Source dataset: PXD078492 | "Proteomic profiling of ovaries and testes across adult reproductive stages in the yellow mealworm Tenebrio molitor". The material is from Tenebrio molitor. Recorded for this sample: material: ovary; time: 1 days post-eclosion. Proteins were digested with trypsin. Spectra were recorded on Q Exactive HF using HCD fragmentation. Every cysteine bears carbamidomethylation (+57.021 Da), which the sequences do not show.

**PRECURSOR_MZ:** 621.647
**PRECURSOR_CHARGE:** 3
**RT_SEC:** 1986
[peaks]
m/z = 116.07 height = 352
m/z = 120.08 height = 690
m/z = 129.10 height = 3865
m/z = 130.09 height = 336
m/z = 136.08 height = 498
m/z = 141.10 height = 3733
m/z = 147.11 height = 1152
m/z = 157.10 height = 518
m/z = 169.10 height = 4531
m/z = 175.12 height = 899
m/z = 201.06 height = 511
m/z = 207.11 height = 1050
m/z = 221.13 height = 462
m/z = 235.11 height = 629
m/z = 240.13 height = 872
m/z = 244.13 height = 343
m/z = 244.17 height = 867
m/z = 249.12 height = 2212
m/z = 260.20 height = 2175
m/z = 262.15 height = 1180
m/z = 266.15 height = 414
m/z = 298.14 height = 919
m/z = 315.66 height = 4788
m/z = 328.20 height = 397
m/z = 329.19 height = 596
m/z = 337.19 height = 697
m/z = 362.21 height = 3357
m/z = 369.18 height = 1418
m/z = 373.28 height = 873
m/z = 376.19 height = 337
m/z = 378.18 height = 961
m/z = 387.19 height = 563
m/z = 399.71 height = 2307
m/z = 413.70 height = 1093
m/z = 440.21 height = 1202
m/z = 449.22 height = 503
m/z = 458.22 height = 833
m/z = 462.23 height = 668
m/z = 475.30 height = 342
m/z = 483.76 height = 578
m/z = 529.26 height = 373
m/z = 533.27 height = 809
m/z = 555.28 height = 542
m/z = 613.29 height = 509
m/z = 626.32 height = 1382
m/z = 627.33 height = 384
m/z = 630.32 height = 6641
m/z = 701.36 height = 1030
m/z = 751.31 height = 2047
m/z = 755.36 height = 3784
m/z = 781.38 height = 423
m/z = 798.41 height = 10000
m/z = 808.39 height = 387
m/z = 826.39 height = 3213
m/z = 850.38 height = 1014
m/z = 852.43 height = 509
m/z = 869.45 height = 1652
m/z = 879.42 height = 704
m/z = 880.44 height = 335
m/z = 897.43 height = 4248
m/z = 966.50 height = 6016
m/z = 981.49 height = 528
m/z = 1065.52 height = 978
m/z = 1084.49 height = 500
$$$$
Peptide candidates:
- KEEAPAEAAPAPAPAAESR (0.99)
Modifications: none
Theoretical neutral mass: 1861.9170 Da
Share of listed intensity explained: 73%
Backbone bonds with an ion: 15 of 18
Source protein: EF-hand domain-containing protein (GEV33_003189, A0A8J6HQ82)
Protein positions: 133-151
Protein's organism: Tenebrio molitor
Measured neutral mass: 1861.919 Da
Annotated peaks:
m/z 798.41: y8+
m/z 630.32: y6+
m/z 966.50: y10+
m/z 315.66: y6++
m/z 169.10: int(AP)
m/z 897.43: b9+
m/z 755.36: b7+
m/z 141.10: int(AP-CO)
m/z 826.39: b8+
m/z 399.71: y8++
m/z 869.45: y9+
m/z 369.18: b3-H2O+
m/z 626.32: b6+
m/z 440.21: b4-H2O+
m/z 262.15: y2+
m/z 413.70: b8++
m/z 701.36: y7+
m/z 1065.52: b11+
m/z 378.18: b7++
m/z 298.14: int(EAP)
m/z 175.12: y1+
m/z 240.13: b2-H2O+
m/z 458.22: b4+
m/z 533.27: y5+
m/z 879.42: b9-H2O+
m/z 337.19: int(APAP)
m/z 462.23: y4+
m/z 483.76: y10++
m/z 387.19: b3+
m/z 555.28: b5+
m/z 613.29: y6-NH3+
m/z 852.43: y9-NH3+
m/z 449.22: b9++
m/z 781.38: y8-NH3+
m/z 266.15: int(PAP)
m/z 808.39: b8-H2O+